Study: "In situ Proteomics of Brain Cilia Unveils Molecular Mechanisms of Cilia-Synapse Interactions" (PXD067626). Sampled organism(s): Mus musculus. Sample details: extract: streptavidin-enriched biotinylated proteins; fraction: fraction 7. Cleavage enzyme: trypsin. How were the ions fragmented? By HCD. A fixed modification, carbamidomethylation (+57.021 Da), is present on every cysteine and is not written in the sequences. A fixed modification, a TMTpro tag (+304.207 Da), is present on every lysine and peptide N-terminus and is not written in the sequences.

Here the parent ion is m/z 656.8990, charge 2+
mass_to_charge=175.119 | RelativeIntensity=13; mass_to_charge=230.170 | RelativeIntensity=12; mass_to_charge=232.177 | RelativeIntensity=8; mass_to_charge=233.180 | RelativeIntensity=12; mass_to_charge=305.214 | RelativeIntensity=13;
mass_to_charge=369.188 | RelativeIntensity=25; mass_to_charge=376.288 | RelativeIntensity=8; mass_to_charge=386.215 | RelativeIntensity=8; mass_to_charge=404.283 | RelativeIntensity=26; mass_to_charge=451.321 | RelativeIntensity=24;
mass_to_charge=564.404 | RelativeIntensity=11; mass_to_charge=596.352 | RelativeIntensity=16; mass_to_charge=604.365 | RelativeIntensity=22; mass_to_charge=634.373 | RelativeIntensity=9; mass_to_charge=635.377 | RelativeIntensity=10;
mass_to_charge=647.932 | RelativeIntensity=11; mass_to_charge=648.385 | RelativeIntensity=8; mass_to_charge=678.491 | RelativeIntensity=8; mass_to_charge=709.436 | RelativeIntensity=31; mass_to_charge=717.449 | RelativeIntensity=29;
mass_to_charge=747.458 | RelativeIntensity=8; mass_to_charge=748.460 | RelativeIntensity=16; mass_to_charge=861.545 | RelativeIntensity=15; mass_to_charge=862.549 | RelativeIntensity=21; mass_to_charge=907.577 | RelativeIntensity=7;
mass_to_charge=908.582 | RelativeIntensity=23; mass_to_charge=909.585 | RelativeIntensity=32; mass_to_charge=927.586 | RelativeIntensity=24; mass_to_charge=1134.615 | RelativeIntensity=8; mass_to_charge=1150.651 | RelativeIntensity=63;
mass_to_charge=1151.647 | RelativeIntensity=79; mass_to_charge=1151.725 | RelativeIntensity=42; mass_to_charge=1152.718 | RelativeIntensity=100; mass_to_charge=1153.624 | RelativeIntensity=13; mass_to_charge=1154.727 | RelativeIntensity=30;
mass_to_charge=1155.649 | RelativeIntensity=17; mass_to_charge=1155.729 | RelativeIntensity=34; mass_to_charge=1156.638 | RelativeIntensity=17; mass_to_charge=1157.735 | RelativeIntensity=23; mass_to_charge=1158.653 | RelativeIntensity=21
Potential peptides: {"GLELPLPNR": 0.98}
Formula: C53[13C]7H102N14[15N]2O16
Theoretical neutral mass: 1311.7835 Da
Precursor error: -0.1 ppm
Explained intensity: 21%
Cleavages seen: 4 of 8
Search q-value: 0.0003
Protein match: Ankyrin-2 (Ank2, Q8C8R3)
Location: 2367-2375
Organism: Mus musculus
Stretches of unproven order: G1-E3, P5-L6, P7-N8
Ion assignments: {"y1": 175.119, "whole tag": 305.214, "y3-NH3": 369.188, "y3": 386.215, "y5": 596.352, "b3": 604.365, "prec-NH3^2": 648.385, "y6": 709.436, "b4": 717.449, "b6": 927.586}